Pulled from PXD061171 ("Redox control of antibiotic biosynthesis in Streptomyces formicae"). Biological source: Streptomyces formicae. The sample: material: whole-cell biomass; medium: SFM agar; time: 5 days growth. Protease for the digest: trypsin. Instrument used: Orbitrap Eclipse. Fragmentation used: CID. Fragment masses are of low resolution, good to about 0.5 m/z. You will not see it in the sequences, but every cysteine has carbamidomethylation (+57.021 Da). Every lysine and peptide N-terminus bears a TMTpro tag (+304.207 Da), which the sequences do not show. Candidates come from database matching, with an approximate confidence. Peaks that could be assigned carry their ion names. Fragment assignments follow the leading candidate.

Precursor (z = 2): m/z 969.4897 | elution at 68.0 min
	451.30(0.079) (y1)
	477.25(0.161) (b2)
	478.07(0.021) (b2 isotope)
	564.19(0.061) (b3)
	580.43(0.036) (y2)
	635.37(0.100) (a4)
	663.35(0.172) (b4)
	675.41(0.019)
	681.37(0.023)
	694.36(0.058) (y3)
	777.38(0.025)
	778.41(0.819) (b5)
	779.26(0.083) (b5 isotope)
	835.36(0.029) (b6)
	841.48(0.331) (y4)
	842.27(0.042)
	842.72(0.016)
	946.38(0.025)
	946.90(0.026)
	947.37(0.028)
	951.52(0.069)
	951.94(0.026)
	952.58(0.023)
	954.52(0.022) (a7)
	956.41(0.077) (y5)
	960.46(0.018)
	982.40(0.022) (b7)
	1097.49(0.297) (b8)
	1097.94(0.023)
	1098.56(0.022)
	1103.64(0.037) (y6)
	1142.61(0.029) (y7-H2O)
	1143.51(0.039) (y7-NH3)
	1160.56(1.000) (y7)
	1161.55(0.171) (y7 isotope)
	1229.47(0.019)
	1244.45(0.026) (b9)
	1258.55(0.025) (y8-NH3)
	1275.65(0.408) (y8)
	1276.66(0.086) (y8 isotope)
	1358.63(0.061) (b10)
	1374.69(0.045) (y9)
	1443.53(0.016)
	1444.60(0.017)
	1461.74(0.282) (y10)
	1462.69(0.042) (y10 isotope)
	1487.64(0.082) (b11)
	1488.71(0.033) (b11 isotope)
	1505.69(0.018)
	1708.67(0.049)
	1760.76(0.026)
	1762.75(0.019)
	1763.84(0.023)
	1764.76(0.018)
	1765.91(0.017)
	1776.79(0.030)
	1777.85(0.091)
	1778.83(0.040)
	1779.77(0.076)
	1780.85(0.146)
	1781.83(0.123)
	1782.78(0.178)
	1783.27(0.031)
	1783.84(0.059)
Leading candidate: GDSVN(+0.98)GFDFNEK - secure
Modified residues: deamidation on N5
Calculated mass: 1936.9664 Da
Precursor mass error: -0.8 ppm
Explained intensity: 77%
Bond coverage: 10 of 11
Protein match: Phospho-2-dehydro-3-deoxyheptonate aldolase (KY5_2099c, A0A291Q6K7)
Taxon: Streptomyces formicae
Measured neutral mass: 1936.965 Da